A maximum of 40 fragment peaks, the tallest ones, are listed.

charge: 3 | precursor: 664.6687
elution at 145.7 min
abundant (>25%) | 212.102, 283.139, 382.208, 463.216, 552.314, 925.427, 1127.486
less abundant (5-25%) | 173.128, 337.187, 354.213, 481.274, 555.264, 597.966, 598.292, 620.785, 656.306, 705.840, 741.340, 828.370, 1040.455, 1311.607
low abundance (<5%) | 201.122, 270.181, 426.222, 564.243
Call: LSPNAVVAISDPSWENHR
Confidence: 0.50
Could also be: ISPNAVVAISDPSWENHR (prob. 0.50)
Measured neutral mass: 1990.984 Da
Fragment annotation (top candidate):
173.128 → a2+
201.122 → b2+
212.102 → internal PN
270.181 → a3+
283.139 → internal PNA
382.208 → internal PNAV
426.222 → y3+
463.216 → y7++
481.274 → internal PNAVV
552.314 → internal PNAVVA
555.264 → y4+
564.243 → y9++
597.966 → y16+++
620.785 → y10++
656.306 → y11++
705.840 → y12++
741.340 → y5+
828.370 → y6+
925.427 → y7+
1040.455 → y8+
1127.486 → y9+
1311.607 → y11+

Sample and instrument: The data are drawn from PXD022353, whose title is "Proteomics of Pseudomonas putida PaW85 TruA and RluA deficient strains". Sample origin: Pseudomonas putida KT2440. Recorded for this sample: strain: PaW85 (KT2440 isogenic); material: whole cells; genotype: rluA deletion; medium: M9 glucose + casamino acids; time: mid-log phase. The proteins had been digested by trypsin. Which instrument? LTQ Orbitrap XL.